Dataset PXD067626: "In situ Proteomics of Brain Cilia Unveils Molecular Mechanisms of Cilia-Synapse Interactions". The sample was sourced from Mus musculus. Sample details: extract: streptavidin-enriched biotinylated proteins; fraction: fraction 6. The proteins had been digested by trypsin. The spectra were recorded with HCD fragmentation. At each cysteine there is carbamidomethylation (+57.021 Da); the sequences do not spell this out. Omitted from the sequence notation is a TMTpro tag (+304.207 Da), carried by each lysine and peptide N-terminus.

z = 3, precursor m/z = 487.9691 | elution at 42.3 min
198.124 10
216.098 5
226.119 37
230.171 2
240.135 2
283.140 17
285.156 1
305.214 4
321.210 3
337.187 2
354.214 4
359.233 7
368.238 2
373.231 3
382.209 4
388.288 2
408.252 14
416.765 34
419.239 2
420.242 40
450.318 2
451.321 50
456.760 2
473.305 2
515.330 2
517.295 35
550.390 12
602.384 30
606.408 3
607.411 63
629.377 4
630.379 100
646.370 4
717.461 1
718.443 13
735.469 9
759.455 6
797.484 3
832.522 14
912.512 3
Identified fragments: 630.379 (b3); 607.411 (y3); 451.321 (y1); 420.242 (b1); 226.119 (internal PQ); 517.295 (b2); 416.765 (y5 2+); 602.384 (a3); 283.140 (internal PQG); 408.252 (y5-NH3 2+); 832.522 (y5); 718.443 (y4-NH3); 550.390 (y2); 198.124 (internal PQ-CO); 735.469 (y4); 305.214 (intact tag); 382.209 (internal PQGV); 912.512 (b6); 473.305 (y6 2+); 368.238 (y4 2+); 285.156 (internal QGV); 717.461 (y4-H2O)
Peptide candidates:
* DPLPQGVK (confidence 0.99)
Mods: only the fixed ones
Formula: C54[13C]14H114N12[15N]4O18
Monoisotopic mass: 1460.8848 Da
Mass error: +0.5 ppm
Matched intensity: 90%
Bond coverage: 7 of 7
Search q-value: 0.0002
Protein: Paralemmin-1 (Palm, Q9Z0P4)